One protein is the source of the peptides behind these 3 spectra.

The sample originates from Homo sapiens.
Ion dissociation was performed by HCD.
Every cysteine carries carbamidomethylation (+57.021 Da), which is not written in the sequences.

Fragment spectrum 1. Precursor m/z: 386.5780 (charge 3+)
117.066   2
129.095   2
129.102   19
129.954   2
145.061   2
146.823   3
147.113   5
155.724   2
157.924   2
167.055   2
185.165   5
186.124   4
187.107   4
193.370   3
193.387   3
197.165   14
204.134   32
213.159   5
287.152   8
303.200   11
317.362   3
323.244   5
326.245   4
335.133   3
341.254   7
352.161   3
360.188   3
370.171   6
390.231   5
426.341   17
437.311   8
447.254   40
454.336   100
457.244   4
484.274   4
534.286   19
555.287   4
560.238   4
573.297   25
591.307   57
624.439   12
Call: KLVLLGSGSVGK
Confidence: near certain
Explained peaks: 117.066 is int(GS-CO), 129.102 is y(1)-H2O, 145.061 is int(GS), 147.113 is y(1), 185.165 is int(LV-CO), 186.124 is y(2)-H2O, 187.107 is y(2)-NH3, 204.134 is y(2), 213.159 is int(LV), 287.152 is y(7)-H2O^2, 303.200 is y(3), 323.244 is b(3)-H2O, 326.245 is int(LVL), 341.254 is b(3), 390.231 is y(4), 426.341 is a(4), 437.311 is b(4)-NH3, 447.254 is y(5), 454.336 is b(4), 534.286 is y(6), 573.297 is y(7)-H2O, 591.307 is y(7), 624.439 is b(6)

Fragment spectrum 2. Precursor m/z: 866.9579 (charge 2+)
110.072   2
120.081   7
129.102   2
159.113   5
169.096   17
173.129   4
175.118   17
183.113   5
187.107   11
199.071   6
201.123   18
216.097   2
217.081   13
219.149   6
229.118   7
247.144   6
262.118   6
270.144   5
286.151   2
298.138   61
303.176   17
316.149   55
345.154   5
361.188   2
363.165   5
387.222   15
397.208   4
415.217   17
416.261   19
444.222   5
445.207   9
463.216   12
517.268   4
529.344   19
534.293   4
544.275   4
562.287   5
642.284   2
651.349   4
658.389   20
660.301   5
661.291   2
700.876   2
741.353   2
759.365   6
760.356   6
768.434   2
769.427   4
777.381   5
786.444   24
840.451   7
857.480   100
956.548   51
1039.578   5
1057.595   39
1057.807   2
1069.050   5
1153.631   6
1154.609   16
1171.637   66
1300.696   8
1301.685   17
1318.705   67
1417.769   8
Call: VSEVFNTVAQELLQR
Confidence: near certain
Explained peaks: 120.081 is imm. F, 159.113 is a(2), 169.096 is b(2)-H2O, 173.129 is int(TV-CO), 175.118 is y(1), 183.113 is int(TV-H2O), 187.107 is b(2), 199.071 is int(SE-H2O), 201.123 is int(TV), 216.097 is int(NT), 217.081 is int(SE), 219.149 is int(VF-CO), 229.118 is int(EV), 247.144 is int(VF), 262.118 is int(FN), 286.151 is y(2)-NH3, 298.138 is b(3)-H2O, 303.176 is y(2), 316.149 is b(3), 345.154 is int(FNT-H2O), 361.188 is int(VFN), 363.165 is int(FNT), 387.222 is a(4), 397.208 is b(4)-H2O, 415.217 is b(4), 416.261 is y(3), 463.216 is int(SEVF), 529.344 is y(4), 534.293 is a(5), 544.275 is b(5)-H2O, 562.287 is b(5), 651.349 is y(11)-NH3^2, 658.389 is y(5), 700.876 is y(12)-NH3^2, 759.365 is b(7)-H2O, 768.434 is y(6)-H2O, 777.381 is b(7), 786.444 is y(6), 840.451 is y(7)-NH3, 857.480 is y(7), 956.548 is y(8), 1039.578 is y(9)-H2O, 1057.595 is y(9), 1153.631 is y(10)-H2O, 1154.609 is y(10)-NH3, 1171.637 is y(10), 1300.696 is y(11)-H2O, 1301.685 is y(11)-NH3, 1318.705 is y(11), 1417.769 is y(12)

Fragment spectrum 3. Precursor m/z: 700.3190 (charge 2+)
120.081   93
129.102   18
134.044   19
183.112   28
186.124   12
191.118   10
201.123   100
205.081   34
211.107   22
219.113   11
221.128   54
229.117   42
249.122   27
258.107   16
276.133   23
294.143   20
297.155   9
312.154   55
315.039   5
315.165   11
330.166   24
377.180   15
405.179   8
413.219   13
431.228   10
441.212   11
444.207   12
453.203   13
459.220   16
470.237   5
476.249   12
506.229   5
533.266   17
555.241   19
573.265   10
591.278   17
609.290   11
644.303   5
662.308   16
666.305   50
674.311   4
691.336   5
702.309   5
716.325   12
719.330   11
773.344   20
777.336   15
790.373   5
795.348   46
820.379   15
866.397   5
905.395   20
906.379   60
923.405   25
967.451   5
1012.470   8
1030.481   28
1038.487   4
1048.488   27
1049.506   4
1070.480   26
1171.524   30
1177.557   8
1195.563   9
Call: EVTFQEGKEFAD
Confidence: near certain
Explained peaks: 120.081 is imm. F, 134.044 is y(1), 186.124 is int(GK), 191.118 is int(FA-CO), 201.123 is a(2), 205.081 is y(2), 211.107 is b(2)-H2O, 219.113 is int(FA), 221.128 is int(TF-CO), 229.117 is b(2), 249.122 is int(TF), 258.107 is int(QE), 276.133 is int(FQ), 297.155 is int(EGK-H2O), 312.154 is b(3)-H2O, 315.165 is int(EGK), 330.166 is b(3), 377.180 is int(TFQ), 405.179 is int(FQE), 444.207 is int(EGKE), 453.203 is y(8)-H2O^2, 459.220 is b(4)-H2O, 476.249 is int(VTFQ), 591.278 is y(5)-H2O, 609.290 is y(5), 666.305 is y(6), 716.325 is b(6)-H2O, 773.344 is b(7)-H2O, 777.336 is y(7)-H2O, 795.348 is y(7), 905.395 is y(8)-H2O, 906.379 is y(8)-NH3, 923.405 is y(8), 1030.481 is b(9)-H2O, 1048.488 is b(9), 1070.480 is y(9), 1171.524 is y(10), 1177.557 is b(10)-H2O, 1195.563 is b(10)

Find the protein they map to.
Ras-related protein Rab-17 (RAB17, Q9H0T7).

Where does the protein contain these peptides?
KLVLLGSGSVGK (21-32), EVTFQEGKEFAD (141-152), VSEVFNTVAQELLQR (169-183).

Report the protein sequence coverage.
Sequence coverage: 39/212 residues, 18%.